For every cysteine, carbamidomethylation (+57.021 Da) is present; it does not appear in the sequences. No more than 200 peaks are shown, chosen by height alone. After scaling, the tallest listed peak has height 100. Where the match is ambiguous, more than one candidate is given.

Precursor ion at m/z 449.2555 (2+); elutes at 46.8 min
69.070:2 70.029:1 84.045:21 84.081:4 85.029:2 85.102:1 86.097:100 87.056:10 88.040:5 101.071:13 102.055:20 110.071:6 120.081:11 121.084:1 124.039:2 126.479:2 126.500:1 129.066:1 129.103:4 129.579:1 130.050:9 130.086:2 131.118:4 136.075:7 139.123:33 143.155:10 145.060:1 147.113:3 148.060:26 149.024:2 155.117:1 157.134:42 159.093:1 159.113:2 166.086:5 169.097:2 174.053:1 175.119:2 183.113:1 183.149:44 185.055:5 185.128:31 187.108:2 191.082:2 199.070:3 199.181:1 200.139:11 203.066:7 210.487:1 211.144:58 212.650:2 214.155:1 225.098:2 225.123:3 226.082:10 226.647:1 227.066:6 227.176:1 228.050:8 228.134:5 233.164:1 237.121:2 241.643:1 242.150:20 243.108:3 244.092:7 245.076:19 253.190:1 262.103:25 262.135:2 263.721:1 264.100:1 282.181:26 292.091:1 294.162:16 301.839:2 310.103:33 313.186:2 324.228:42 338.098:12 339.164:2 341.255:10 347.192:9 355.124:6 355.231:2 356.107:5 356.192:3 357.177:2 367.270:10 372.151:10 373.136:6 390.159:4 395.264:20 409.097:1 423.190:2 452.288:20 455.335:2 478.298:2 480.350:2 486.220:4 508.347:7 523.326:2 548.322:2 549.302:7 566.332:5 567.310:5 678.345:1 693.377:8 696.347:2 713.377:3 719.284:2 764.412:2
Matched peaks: 86.097: Imm-L/I, 324.228: int(PIL), 157.134: a2, 185.128: b2, 148.060: y1, 282.181: b3, 262.103: y2, 84.045: Imm-E-18, 102.055: Imm-E, 395.264: b4, 452.288: int(PILQ), 245.076: y2-17, 101.071: Imm-Q, 372.151: y3-18, 87.056: Imm-N, 367.270: a4, 130.050: y1-18, 508.347: b5, 244.092: y2-18, 373.136: y3-17, 566.332: int(PILQN), 486.220: y4-17, 390.159: y3, 713.377: y6, 356.192: int(LQN), 480.350: a5, 355.231: int(ILQ), 696.347: y6-17
Top candidate: IAPILQNE 0.99
Formula: C40H68N10O13
Theoretical neutral mass: 896.4967 Da
Intensity explained: 51%
Backbone bonds with an ion: 6 of 7
Specificity: one end was not made by the enzyme

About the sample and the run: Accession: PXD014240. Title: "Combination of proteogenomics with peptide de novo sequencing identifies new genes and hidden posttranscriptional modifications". Biological source: Sordaria macrospora. Sample details: strain: R19027 (wild type); genotype: wild type; genome: PRJNA391581; material: mycelium; time: 7 days; medium: BMM liquid medium; method: trypsin digestion, pH 8. Proteolytic enzyme: trypsin.